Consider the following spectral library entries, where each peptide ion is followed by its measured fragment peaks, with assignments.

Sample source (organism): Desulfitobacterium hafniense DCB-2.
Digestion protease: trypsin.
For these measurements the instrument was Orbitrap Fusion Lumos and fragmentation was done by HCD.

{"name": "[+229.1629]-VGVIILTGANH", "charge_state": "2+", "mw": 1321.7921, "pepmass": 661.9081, "mz_array": [100.893,106.749,106.767,107.643,110.072,116.071,117.900,123.189,124.794,132.421,136.001,146.596,156.078,178.250,178.256,185.803,190.062,193.291,213.352,218.235,230.171,236.068,253.094,266.420,270.121,298.323,303.240,386.262,457.334,465.797,467.065,485.332,558.346,580.728,598.417,617.449,627.272,671.369,686.771,711.501,824.585,996.414,1121.578], "intensity_array": [509,599,713,732,6137,604,558,651,633,707,842,919,8417,7807,3586,774,804,799,813,1098,1743,1597,2140,1095,2041,959,935,1487,1542,984,1056,5727,863,1182,9999,970,910,936,881,7338,3293,1118,1040], "annotation": ["","","","","H immonium","","","","","","","","y1","","","","","","","","cleaved tag","","y2-17","","y2","","","b2","a3","","","b3","","","b4","","","","","b5","b6","",""]}
Confidence in the match: 0.99

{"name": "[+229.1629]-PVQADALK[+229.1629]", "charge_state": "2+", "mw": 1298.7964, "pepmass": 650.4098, "mz_array": [110.072,116.071,120.082,136.076,158.093,169.135,173.150,175.120,175.157,176.160,178.248,178.254,186.154,188.161,188.167,229.168,230.171,230.178,273.214,301.210,301.245,317.203,325.189,336.202,343.256,364.134,376.278,398.299,426.294,430.252,447.278,455.284,460.263,489.363,503.269,554.353,560.400,622.343,625.391,641.347,641.403,657.343,675.428,740.417,746.464,811.453,838.399,856.407,857.495,874.522,924.538,942.548,973.590,1070.643,1124.553,1124.659,1126.573,1127.569,1127.667,1141.682,1142.679,1144.595,1144.689,1145.688], "intensity_array": [513,435,310,673,355,249,474,1035,282,620,445,2355,706,984,296,278,9999,809,430,249,312,313,292,252,373,1255,3208,1302,1691,404,256,360,484,1328,3112,1529,2976,817,643,579,258,745,838,3183,1341,1188,457,263,498,1014,908,303,365,1400,585,485,327,451,294,2507,2990,259,1697,1830], "annotation": ["","","","","","","","","","","","","","","","","cleaved tag","","","","","","","","","","y1","a2","b2","","","","","y2","","b3","y3","","b4","","prec-18(2+)","","y4","b5","y5","b6","","","y6-17","y6","b7","","y7","","","","","","","","","","",""]}
Confidence in the match: 0.99

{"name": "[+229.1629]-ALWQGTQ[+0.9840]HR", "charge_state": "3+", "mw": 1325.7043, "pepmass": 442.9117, "mz_array": [101.072,102.056,110.072,116.072,132.082,155.094,156.078,156.594,158.094,159.093,169.077,170.061,175.120,178.255,180.082,187.088,212.110,221.105,230.172,249.100,252.147,267.111,273.214,277.143,278.127,286.694,287.179,294.169,295.153,300.691,301.210,312.180,344.216,376.279,386.299,397.185,406.186,407.170,414.294,423.213,424.197,431.321,441.223,471.316,488.343,508.218,536.213,542.271,556.385,571.380,572.380,581.282,582.267,583.398,599.293,599.375,600.375,617.401,650.293,692.315,709.341,710.325,727.352,728.434], "intensity_array": [769,224,2340,222,598,281,711,214,548,8871,247,809,3266,197,210,1351,267,382,1853,475,708,352,1781,298,286,1437,265,279,799,376,7411,3518,196,272,2529,215,232,244,9999,301,217,440,731,643,310,226,197,717,219,266,989,536,308,211,3886,428,1445,616,244,345,254,1892,682,213], "annotation": ["Q immonium","","H immonium","","","","","y2(2+)","y1-17","W immonium","","","y1","","","","","","cleaved tag","","","internal Q[+0.9840]H","a1","","","","","y2-18","y2-17","","b1","y2","","","a2","","","","b2","y3-18","y3-17","","y3","","","","","y4","","","a3","y5-18","y5-17","","y5","","b3","","","","y6-18","y6-17","y6","b4"]}
Confidence in the match: 0.99

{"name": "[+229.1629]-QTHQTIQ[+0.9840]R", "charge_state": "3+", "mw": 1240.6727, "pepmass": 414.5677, "mz_array": [101.072,102.056,110.072,111.056,112.088,116.071,140.071,154.062,158.093,172.073,175.120,184.109,185.093,187.145,194.094,198.627,211.120,212.104,215.140,226.120,227.104,230.115,230.172,239.115,243.135,247.198,252.100,254.149,262.663,266.126,269.126,275.671,280.167,284.676,286.153,287.137,298.674,304.164,307.187,308.163,314.676,325.189,330.236,358.231,362.703,374.693,390.717,400.222,404.222,417.248,431.285,441.269,458.296,459.280,474.270,518.297,552.314,568.345,596.340,611.319,628.345,629.330,646.356,783.415], "intensity_array": [1246,327,9999,661,343,856,487,421,1003,361,5527,435,548,1620,317,438,588,937,829,480,473,523,2866,377,536,643,380,325,1172,346,1662,703,529,4909,361,1786,652,1843,1308,411,595,392,2420,7265,807,773,367,415,490,1827,2658,2303,517,6493,526,4450,391,1490,1830,608,1160,2308,2878,400], "annotation": ["Q immonium","","H immonium","","R-17 immonium","","","","y1-17","","y1","","","internal TI-28","","","internal TH-28","internal QT-18","internal TI","","","internal QT","cleaved tag","internal TH","internal IQ[+0.9840]","","","","","internal HQ","","","","","y2-18","y2-17","b3(2+)","y2","","","y5-18(2+)","","a1","b1","b4(2+)","","","y3-17","b5-18(2+)","y3","a2","b2-18","","b2","","y4","","a3","b3","","y5-18","y5-17","y5","y6"]}
Confidence in the match: 0.99

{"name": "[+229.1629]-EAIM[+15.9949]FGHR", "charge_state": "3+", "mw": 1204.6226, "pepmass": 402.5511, "mz_array": [100.113,110.072,112.088,116.071,120.082,122.072,146.082,155.094,156.078,156.594,158.093,167.094,173.130,175.120,176.161,178.062,178.251,188.161,195.089,200.141,201.125,203.119,212.116,215.083,230.172,241.141,252.147,258.174,263.141,274.132,277.142,291.645,295.153,303.225,309.169,312.180,324.147,331.220,334.164,342.158,343.256,352.145,352.175,359.215,367.233,369.202,373.229,376.278,429.249,430.253,447.280,456.238,489.363,499.245,515.343,516.271,526.255,543.338,572.285,582.282,586.381,599.308,603.407,626.376], "intensity_array": [320,3457,281,597,1960,174,446,176,354,302,796,394,3061,3523,234,350,1072,235,1357,288,331,226,176,198,2549,199,436,188,271,376,193,391,568,224,257,705,232,1504,245,426,196,251,579,4965,182,2566,638,1617,255,9999,284,221,391,361,1468,2607,641,3930,190,346,265,1228,646,171], "annotation": ["","H immonium","R-17 immonium","","F immonium","","","","","y2(2+)","y1-17","internal GH-28","","y1","","","","","internal GH","","","","","","cleaved tag","","","","","","","","y2-17","","","y2","","a1","","internal FGH","","","y3-17","b1","","y3","","","","b2","","","","y4-17","a3","y4","","b3","","","","y5-64","","b4-64"]}
Confidence in the match: 0.99

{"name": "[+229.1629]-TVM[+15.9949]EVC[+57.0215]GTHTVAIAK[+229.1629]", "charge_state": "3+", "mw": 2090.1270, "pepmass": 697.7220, "mz_array": [110.072,133.044,178.250,193.110,201.125,211.120,221.105,230.172,239.115,303.225,331.220,376.279,402.294,430.290,447.316,475.806,513.327,560.401,577.326,584.807,589.799,598.803,614.375,616.807,626.327,630.803,631.438,635.832,640.323,642.370,649.329,667.330,670.385,670.719,672.323,675.861,676.723,678.373,681.327,689.859,706.369,713.445,730.508,734.382,741.439,766.380,777.441,805.438,813.545,831.556,873.475,901.471,958.493,965.469,968.615,1015.518,1022.491,1031.546,1041.529,1059.541,1079.516,1095.543,1105.528,1123.540], "intensity_array": [9198,985,1362,843,633,1039,889,3955,2012,597,1449,4338,2978,1759,8559,1443,1128,5693,879,1203,696,956,604,1141,1042,1452,9999,726,2295,3415,1972,649,1196,2583,1733,1146,963,651,1007,948,2888,657,6996,939,2290,611,755,2263,803,5595,626,1651,2331,1065,1075,1052,1439,1671,1753,4074,702,726,1695,2842], "annotation": ["H immonium","C(cam) immonium","","","internal TV","internal TH-28","internal TH-18","cleaved tag","internal TH","a1","b1","y1","a2","b2","y2","y7-18(2+)","b3-64","y3","b3","","","","","","","b9(2+)","y4","","","b4-64","","","","","b10-18(2+)","","","a4","b10(2+)","","b4","","y5","","b5-64","b12(2+)","a5","b5","y6-18","y6","","b6-64","b7-64","b6","y7","","b7","","","b8-64","","a8","b8-18","b8"]}
Confidence in the match: 0.99